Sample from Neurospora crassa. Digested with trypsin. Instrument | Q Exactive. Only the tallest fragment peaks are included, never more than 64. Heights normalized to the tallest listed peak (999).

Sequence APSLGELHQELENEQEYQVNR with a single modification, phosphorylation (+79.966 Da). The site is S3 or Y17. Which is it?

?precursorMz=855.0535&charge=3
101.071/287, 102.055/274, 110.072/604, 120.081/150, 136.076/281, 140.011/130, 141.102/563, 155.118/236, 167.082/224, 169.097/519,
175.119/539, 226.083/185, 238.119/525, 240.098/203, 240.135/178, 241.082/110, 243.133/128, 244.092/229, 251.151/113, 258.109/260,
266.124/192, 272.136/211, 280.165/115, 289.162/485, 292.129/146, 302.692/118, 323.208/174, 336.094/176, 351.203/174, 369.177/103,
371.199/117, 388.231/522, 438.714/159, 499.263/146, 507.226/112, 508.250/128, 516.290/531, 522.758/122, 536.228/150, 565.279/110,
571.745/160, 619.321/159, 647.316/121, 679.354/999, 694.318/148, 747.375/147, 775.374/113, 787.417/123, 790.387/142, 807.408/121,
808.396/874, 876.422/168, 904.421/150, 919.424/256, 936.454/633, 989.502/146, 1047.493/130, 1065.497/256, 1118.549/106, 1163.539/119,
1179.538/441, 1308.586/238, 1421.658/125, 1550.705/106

Looking at y5 at 679.354, y6 at 808.396 and y7 at 936.454, the match is with S3, not with Y17. So it is S3: APS[Phospho]LGELHQELENEQEYQVNR.

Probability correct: 99%
Annotation: y5 (679.354); y6 (808.396); y7 (936.454); immonium H (110.072); a2 (141.102); y1 (175.119); y4 (516.290); b3-H3PO4 (238.119); y3 (388.231); b2 (169.097); y2 (289.162); y9 (1179.538); immonium Q (101.071); immonium Y (136.076); immonium E (102.055); int(QE) (258.109); y7-NH3 (919.424); y8 (1065.497); y10 (1308.586); int(EN) (244.092); y2-NH3 (272.136); int(QE-H2O) (240.098); int(HQ) (266.124); int(EN-H2O) (226.083); b3 (336.094); b4-H3PO4 (351.203); b10++ (571.745); y4-NH3 (499.263); int(YQ) (292.129); y6-H2O (790.387); y8-H2O (1047.493); int(ELHQ) (508.250); int(EL) (243.133); y11 (1421.658); b8-H3PO4 (787.417); b10-H3PO4++ (522.758); int(LH) (251.151); b9++ (507.226); y12 (1550.705)